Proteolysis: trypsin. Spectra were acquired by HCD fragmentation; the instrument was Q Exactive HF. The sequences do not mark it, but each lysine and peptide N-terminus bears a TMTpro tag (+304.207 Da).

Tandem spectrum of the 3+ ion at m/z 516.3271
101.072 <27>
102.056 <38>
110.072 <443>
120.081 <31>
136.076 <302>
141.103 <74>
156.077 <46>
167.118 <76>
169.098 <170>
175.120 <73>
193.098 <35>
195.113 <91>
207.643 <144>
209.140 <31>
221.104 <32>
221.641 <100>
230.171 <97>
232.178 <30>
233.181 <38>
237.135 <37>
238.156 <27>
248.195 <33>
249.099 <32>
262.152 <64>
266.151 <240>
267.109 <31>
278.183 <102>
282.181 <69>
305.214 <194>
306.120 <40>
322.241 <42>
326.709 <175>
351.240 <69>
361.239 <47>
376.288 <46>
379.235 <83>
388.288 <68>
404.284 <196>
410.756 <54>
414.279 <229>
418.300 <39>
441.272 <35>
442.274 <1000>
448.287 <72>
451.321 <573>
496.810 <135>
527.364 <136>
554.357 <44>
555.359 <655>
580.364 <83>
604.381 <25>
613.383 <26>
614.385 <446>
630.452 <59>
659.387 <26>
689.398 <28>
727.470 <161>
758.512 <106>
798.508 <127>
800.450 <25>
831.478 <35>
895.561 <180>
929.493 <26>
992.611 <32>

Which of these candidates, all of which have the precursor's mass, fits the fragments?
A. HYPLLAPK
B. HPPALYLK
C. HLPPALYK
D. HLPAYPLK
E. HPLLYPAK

C

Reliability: 99%
Peak identities: 110.072: immonium H, 136.076: immonium Y, 141.103: PA-CO internal, 167.118: PP-CO internal, 169.098: PA internal, 195.113: PP internal, 221.641: b1++, 266.151: PPA internal, 278.183: b2++, 282.181: PAL internal, 305.214: intact tag, 326.709: b3++, 379.235: LPPA internal, 410.756: b5++, 414.279: a1, 442.274: b1, 448.287: y5++, 451.321: y1, 496.810: y6++, 527.364: a2, 555.359: b2, 614.385: y2, 727.470: y3, 798.508: y4, 895.561: y5, 992.611: y6